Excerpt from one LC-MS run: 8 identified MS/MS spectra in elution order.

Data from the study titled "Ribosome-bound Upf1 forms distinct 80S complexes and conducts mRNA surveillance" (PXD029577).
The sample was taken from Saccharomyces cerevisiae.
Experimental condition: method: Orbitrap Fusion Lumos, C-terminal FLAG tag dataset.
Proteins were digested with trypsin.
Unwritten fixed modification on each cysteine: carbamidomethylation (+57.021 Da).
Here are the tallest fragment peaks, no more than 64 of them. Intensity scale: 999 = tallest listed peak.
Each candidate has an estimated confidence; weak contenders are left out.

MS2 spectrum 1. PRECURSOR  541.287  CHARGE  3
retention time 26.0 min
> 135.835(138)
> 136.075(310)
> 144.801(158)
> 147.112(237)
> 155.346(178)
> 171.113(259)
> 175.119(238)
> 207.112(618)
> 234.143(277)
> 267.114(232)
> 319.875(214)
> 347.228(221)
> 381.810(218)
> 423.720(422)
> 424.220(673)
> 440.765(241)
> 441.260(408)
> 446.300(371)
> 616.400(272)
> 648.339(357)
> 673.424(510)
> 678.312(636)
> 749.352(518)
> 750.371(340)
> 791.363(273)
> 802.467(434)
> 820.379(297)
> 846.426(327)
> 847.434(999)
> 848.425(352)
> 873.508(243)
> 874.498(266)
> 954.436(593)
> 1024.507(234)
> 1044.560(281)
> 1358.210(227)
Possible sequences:
1. KYEQEAAEGGIVLSK (near certain, 99%)
PTMs: none
Intensity explained: 34%
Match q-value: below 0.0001
Precursor neutral mass: 1620.839 Da
Fragment annotation: 147.112 (y1) | 234.143 (y2) | 347.228 (y3) | 446.300 (y4) | 616.400 (y6) | 673.424 (y7) | 802.467 (y8) | 873.508 (y9) | 678.312 (b5) | 749.352 (b6) | 820.379 (b7) | 136.075 (imm. Y)

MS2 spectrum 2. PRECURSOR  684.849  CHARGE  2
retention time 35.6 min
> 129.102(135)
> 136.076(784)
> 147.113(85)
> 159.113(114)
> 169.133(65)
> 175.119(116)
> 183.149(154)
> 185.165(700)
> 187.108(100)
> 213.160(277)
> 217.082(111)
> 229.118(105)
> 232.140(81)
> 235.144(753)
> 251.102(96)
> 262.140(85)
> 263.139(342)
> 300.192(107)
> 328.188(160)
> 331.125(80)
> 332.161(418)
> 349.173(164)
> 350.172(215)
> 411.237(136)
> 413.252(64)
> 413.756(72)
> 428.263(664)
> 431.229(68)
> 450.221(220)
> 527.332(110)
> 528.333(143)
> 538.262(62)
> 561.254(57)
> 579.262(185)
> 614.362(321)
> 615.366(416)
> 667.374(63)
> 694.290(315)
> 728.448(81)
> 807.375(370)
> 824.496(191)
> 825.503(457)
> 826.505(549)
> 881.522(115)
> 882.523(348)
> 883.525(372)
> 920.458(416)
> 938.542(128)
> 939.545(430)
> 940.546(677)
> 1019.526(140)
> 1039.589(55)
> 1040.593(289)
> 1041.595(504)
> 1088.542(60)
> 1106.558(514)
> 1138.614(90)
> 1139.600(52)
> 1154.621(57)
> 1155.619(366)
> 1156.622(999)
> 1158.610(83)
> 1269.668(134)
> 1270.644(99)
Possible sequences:
1. VYSVLLDETSDK (near certain, 99%)
PTMs: none
Intensity explained: 35%
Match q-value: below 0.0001
Precursor neutral mass: 1367.683 Da
Fragment annotation: 147.113 (y1) | 262.140 (y2) | 349.173 (y3) | 450.221 (y4) | 579.262 (y5) | 694.290 (y6) | 807.375 (y7) | 920.458 (y8) | 1019.526 (y9) | 1106.558 (y10) | 263.139 (b2) | 350.172 (b3) | 129.102 (y1-H2O) | 561.254 (y5-H2O) | 1088.542 (y10-H2O) | 332.161 (b3-H2O) | 431.229 (b4-H2O) | 235.144 (a2) | 300.192 (internal SVL) | 136.076 (imm. Y)

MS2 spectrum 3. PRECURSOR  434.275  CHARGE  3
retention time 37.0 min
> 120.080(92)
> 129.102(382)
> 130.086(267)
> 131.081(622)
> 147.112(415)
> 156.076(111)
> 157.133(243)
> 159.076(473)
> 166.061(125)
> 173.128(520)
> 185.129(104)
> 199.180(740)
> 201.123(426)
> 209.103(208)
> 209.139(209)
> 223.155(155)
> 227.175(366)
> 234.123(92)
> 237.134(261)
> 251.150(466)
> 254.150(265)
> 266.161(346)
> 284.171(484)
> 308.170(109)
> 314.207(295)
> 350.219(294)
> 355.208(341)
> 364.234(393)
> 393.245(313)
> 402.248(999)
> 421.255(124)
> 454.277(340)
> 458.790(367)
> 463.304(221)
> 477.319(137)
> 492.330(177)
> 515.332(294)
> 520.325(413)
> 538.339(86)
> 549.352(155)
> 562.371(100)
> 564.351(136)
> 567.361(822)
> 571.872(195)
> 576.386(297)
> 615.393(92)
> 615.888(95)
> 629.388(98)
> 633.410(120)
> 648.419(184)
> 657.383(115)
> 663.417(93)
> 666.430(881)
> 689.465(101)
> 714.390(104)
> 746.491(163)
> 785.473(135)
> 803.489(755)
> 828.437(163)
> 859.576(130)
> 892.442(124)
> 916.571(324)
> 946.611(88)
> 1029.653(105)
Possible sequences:
1. ASLLLHVLVAHK (near certain, 99%)
PTMs: none
Intensity explained: 78%
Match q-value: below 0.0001
Precursor neutral mass: 1299.803 Da
Fragment annotation: 147.112 (y1) | 284.171 (y2) | 355.208 (y3) | 454.277 (y4) | 567.361 (y5) | 666.430 (y6) | 803.489 (y7) | 402.248 (y7 2+) | 916.571 (y8) | 458.790 (y8 2+) | 1029.653 (y9) | 515.332 (y9 2+) | 571.872 (y10 2+) | 615.393 (y11 2+) | 159.076 (b2) | 946.611 (b9) | 129.102 (y1-H2O) | 130.086 (y1-NH3) | 266.161 (y2-H2O) | 254.150 (b3-H2O) | 131.081 (a2) | 173.128 (internal SL-CO) | 199.180 (internal LL-CO) | 201.123 (internal SL) | 209.103 (internal AH) | 209.139 (internal HV-CO) | 223.155 (internal LH-CO) | 227.175 (internal LL) | 237.134 (internal HV) | 251.150 (internal LH) | 308.170 (internal VAH) | 314.207 (internal SLL) | 350.219 (internal LHV) | 364.234 (internal LLH) | 421.255 (internal LVAH) | 463.304 (internal LLHV) | 477.319 (internal LLLH) | 615.888 (y11 2+ 13C)

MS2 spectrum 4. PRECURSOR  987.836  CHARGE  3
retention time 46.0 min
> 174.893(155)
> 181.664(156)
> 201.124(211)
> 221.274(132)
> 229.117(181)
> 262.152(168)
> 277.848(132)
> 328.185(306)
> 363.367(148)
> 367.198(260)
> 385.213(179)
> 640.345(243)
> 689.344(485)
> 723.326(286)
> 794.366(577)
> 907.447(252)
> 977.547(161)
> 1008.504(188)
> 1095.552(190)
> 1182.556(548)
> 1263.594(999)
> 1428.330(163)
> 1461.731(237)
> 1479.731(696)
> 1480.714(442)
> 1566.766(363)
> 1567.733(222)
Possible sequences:
1. VIDLTDSVPASPSLSPSLSSTIASSSAESR (very likely, 90%)
PTMs: none
Intensity explained: 50%
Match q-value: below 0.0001
Precursor neutral mass: 2960.486 Da
Fragment annotation: 262.152 (y2) | 723.326 (y7) | 794.366 (y8) | 907.447 (y9) | 1008.504 (y10) | 1182.556 (y12) | 1479.731 (y15) | 1566.766 (y16) | 328.185 (b3) | 1461.731 (y15-H2O) | 201.124 (internal SL) | 229.117 (internal ID)

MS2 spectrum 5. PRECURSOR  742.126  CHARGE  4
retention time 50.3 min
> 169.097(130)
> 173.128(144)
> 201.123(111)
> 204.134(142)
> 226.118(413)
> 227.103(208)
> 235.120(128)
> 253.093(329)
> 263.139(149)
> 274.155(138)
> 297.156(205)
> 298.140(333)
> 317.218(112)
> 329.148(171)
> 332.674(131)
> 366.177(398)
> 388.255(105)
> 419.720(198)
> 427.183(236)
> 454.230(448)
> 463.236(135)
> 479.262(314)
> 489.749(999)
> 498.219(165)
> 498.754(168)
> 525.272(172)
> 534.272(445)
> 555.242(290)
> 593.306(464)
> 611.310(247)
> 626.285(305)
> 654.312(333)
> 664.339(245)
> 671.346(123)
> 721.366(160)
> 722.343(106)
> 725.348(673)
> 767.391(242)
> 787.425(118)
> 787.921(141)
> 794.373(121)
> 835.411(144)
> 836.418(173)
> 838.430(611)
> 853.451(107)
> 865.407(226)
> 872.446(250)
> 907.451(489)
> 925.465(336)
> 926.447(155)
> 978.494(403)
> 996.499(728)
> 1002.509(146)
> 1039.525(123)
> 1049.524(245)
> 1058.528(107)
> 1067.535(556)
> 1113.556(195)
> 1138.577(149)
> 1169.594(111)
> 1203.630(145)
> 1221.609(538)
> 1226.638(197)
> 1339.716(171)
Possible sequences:
1. HDIINAGNQSEVNPHLIFDNFTTALGK (near certain, 99%)
PTMs: none
Intensity explained: 22%
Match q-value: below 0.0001
Precursor neutral mass: 2964.475 Da
Fragment annotation: 204.134 (y2) | 317.218 (y3) | 388.255 (y4) | 1113.556 (y10) | 1226.638 (y11) | 1339.716 (y12) | 787.425 (y14 2+) | 253.093 (b2) | 366.177 (b3) | 479.262 (b4) | 593.306 (b5) | 297.156 (b5 2+) | 664.339 (b6) | 332.674 (b6 2+) | 721.366 (b7) | 835.411 (b8) | 787.921 (y14 2+ 13C)

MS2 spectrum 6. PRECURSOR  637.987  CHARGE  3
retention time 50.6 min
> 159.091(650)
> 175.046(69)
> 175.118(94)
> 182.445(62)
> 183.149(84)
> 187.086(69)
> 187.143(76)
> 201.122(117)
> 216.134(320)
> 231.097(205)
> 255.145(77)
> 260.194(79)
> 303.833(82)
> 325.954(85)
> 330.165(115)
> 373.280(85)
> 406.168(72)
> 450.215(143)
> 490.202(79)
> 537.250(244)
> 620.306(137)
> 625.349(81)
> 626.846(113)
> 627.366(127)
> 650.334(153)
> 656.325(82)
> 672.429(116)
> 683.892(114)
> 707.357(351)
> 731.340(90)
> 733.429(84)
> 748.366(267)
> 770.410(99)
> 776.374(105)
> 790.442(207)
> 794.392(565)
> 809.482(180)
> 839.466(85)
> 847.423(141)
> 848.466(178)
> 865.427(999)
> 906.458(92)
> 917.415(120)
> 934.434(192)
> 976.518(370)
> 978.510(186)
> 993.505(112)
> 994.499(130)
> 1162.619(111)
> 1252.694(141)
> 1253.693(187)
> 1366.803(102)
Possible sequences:
1. YNQTLQWLASGLSDSTK (near certain, 99%)
PTMs: none
Intensity explained: 52%
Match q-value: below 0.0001
Precursor neutral mass: 1910.939 Da
Fragment annotation: 450.215 (y4) | 537.250 (y5) | 650.334 (y6) | 707.357 (y7) | 794.392 (y8) | 865.427 (y9) | 978.510 (y10) | 406.168 (b3) | 620.306 (b5) | 748.366 (b6) | 934.434 (b7) | 776.374 (y8-H2O) | 847.423 (y9-H2O) | 490.202 (b4-NH3) | 731.340 (b6-NH3) | 917.415 (b7-NH3) | 201.122 (internal LS) | 159.091 (imm. W)
Likely also present: SKTEVLSDLQHAIDILK (3+), giving 216.134 (b2) | 373.280 (y3) | 672.429 (y6) | 809.482 (y7) | 1252.694 (y11)

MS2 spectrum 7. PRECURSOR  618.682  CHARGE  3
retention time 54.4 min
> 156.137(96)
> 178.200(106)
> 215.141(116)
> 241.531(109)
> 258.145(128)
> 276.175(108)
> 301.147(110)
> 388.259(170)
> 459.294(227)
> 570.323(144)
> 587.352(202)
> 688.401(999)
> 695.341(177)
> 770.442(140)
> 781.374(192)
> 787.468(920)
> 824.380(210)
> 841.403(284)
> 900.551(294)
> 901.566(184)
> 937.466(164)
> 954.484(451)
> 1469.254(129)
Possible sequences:
1. LGNLDQAELLVTQALQK (very likely, 90%)
PTMs: none
Intensity explained: 80%
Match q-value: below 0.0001
Precursor neutral mass: 1853.024 Da
Fragment annotation: 388.259 (y3) | 459.294 (y4) | 587.352 (y5) | 688.401 (y6) | 787.468 (y7) | 900.551 (y8) | 841.403 (b8) | 954.484 (b9) | 258.145 (y2-NH3) | 570.323 (y5-NH3) | 770.442 (y7-NH3) | 695.341 (b7-NH3) | 824.380 (b8-NH3) | 937.466 (b9-NH3)

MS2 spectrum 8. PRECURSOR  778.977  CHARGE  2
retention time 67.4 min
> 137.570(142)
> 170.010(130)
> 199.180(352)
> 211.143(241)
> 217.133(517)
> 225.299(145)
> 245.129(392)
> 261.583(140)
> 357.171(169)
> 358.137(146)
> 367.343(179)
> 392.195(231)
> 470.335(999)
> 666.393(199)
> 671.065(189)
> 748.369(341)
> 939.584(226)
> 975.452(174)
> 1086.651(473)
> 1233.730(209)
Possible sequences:
1. LLPFFNEIIPLIK (very likely, 90%)
PTMs: none
Intensity explained: 71%
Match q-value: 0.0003
Precursor neutral mass: 1555.939 Da
Fragment annotation: 470.335 (y4) | 939.584 (y8) | 1086.651 (y9) | 1233.730 (y10) | 199.180 (a2) | 211.143 (internal LP) | 217.133 (internal PF-CO) | 245.129 (internal PF) | 392.195 (internal PFF) | 748.369 (internal PFFNEI)